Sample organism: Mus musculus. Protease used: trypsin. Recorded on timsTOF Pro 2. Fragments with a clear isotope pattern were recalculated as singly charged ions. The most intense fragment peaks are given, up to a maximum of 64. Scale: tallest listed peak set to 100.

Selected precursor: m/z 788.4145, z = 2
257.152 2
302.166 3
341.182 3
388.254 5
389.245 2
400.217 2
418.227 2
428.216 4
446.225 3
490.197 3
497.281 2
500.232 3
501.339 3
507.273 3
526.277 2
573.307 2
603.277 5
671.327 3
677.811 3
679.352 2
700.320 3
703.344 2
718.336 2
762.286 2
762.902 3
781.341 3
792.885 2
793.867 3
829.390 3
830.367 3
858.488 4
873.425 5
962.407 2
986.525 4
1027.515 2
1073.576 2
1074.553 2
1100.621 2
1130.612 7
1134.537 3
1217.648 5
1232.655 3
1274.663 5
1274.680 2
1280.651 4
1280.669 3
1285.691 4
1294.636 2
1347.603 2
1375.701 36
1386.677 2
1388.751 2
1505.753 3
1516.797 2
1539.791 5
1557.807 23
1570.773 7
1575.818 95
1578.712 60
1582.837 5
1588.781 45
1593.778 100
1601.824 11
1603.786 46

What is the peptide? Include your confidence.
SLTGSGSQEDLLLQK
P(correct): 99%
Lower-ranked matches: none found

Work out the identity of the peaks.
b3 at 302.166 | b4-H2O at 341.182 | y3 at 388.254 | a5 at 418.227 | b5-H2O at 428.216 | b5 at 446.225 | y4 at 501.339 | y13-H2O 2+ at 679.352 | b8-H2O at 700.320 | b8 at 718.336 | b9-NH3 at 830.367 | y7 at 858.488 | b10 at 962.407 | y9 at 1073.576 | y10 at 1130.612 | y11 at 1217.648 | y12 at 1274.663 | y13 at 1375.701 | parent at 1575.818

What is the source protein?
CDK5 regulatory subunit-associated protein 2 (Cdk5rap2, Q8K389), residues 479 to 493.

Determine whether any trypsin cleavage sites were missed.
It has none.